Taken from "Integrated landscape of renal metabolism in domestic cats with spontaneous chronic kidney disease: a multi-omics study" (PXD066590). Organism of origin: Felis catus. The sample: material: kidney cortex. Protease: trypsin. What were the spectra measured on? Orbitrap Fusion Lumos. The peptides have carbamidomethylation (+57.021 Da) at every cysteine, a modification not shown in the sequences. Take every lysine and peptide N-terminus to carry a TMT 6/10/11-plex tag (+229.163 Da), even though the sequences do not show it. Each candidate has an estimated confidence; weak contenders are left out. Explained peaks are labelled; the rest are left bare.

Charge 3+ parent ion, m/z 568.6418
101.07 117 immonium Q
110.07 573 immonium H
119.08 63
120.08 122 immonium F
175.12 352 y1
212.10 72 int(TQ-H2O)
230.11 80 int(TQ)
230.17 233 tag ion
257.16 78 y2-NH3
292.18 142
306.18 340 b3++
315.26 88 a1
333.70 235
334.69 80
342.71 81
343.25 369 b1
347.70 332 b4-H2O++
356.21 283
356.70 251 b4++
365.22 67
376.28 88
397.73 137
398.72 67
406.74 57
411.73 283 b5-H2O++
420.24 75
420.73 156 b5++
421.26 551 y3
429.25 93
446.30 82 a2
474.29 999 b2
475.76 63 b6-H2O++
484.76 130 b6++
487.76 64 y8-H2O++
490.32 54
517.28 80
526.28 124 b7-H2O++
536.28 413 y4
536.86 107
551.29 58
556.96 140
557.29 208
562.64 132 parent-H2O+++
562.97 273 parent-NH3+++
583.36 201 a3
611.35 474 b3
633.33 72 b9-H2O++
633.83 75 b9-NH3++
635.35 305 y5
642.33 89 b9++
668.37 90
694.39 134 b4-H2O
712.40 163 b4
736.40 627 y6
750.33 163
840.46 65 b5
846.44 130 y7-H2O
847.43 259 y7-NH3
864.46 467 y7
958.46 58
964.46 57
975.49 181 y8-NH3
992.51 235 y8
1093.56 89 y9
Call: LMHTQQTVDFVR (prob. 99%)
Modified residues: only the fixed ones; Formula: C72[13C]4H123N20[15N]O21S; Calculated monoisotopic mass: 1702.9028 Da; Precursor mass error: +0.5 ppm; Explained intensity: 80%; Bond coverage: 10 of 11; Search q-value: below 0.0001; Protein's organism: Felis catus